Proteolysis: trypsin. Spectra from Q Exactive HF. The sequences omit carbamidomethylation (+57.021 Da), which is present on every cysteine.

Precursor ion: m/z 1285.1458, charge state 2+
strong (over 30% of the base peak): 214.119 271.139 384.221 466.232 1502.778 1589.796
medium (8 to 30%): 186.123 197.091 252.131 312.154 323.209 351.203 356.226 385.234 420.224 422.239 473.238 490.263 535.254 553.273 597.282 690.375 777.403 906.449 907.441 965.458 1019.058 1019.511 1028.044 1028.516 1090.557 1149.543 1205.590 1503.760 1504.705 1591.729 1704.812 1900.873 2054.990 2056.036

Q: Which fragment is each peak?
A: y4 at 490.263 | y6 at 690.375 | y7 at 777.403 | y8 at 906.449 | y10 at 1090.557 | y11 at 1205.590 | y14 at 1502.778 | y15 at 1589.796 | y16 at 1704.812 | y20 at 2054.990 | b2 at 214.119 | b3 at 271.139 | b4 at 384.221 | y4-NH3 at 473.238 | y20-NH3²⁺ at 1019.511 | b2-NH3 at 197.091 | a2 at 186.123 | a4 at 356.226 | int(PGP) at 252.131 | int(PVD) at 312.154 | int(PGPV) at 351.203

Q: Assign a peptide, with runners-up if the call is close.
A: NVGLMPGPVDSPSLDAIESSINQTK
Certainty: 99%

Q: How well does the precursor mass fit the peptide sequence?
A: We calculate m/z 1285.1443, so the error is +1.1 ppm.

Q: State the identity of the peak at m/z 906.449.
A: mz=906.449; ion=y8; description=the last 8 residues (ESSINQTK), charge 1+

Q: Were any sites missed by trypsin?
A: No, none.

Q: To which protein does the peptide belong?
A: Endolytic murein transglycosylase (mltG, Q8CYJ8), residues 490 to 514.